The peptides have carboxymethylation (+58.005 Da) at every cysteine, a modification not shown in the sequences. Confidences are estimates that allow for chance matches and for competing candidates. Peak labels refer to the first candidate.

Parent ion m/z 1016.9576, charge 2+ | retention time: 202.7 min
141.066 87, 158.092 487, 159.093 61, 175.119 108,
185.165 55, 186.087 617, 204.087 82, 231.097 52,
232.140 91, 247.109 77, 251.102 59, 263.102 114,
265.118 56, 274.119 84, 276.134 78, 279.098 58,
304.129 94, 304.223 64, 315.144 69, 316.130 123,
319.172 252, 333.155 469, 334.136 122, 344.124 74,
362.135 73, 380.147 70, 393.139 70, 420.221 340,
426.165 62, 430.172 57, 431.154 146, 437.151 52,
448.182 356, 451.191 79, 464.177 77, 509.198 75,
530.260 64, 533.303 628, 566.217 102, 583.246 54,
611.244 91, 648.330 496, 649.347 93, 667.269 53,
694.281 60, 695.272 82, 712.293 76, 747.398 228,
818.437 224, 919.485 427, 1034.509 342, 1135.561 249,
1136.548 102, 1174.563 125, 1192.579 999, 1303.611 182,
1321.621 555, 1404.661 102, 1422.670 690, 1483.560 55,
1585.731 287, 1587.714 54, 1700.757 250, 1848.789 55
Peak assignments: {"175.12": "y1", "232.14": "y2", "319.17": "y3", "420.22": "y4", "533.30": "y5", "648.33": "y6", "747.40": "y7", "818.44": "y8", "919.49": "y9", "1034.51": "y10", "1135.56": "y11", "1192.58": "y12", "1321.62": "y13", "1422.67": "y14", "1585.73": "y15", "1700.76": "y16", "186.09": "b2", "333.16": "b3", "448.18": "b4", "611.24": "b5", "712.29": "b6", "1174.56": "y12-H2O", "1303.61": "y13-H2O", "1404.66": "y14-H2O", "315.14": "b3-H2O", "316.13": "b3-NH3", "430.17": "b4-H2O", "431.15": "b4-NH3", "694.28": "b6-H2O", "695.27": "b6-NH3", "158.09": "a2", "583.25": "a5", "231.10": "int(TE)", "247.11": "int(YT-H2O)", "251.10": "int(DY-CO)", "263.10": "int(FD)", "265.12": "int(YT)", "279.10": "int(DY)", "362.14": "int(DYT-H2O)", "380.15": "int(DYT)", "426.17": "int(FDY)"}
Possible sequences:
* NAFDYTEGTDTAVDLTSGR - 99%
Theoretical neutral mass: 2031.9021 Da; Matched intensity: 85%; Backbone bonds with an ion: 17 of 18; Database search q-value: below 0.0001; Source protein: Protein piccolo (PCLO, F7GR19); Location: 2981-2999; Protein's organism: Callithrix jacchus

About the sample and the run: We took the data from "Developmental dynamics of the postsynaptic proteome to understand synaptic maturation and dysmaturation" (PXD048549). The study covers Callithrix jacchus and Mus musculus. Postsynaptic density purified by differential and sucrose gradient centrifugation; reduction, carboxymethylation, desalting, trypsin digestion; nano-LC C18 250 min gradient on Q Exactive HF-X, positive mode, top-10 data-dependent acquisition, label-free quantification. Protein digestion was performed with trypsin. Fragment spectra were generated by HCD and measured on Q Exactive HF-X.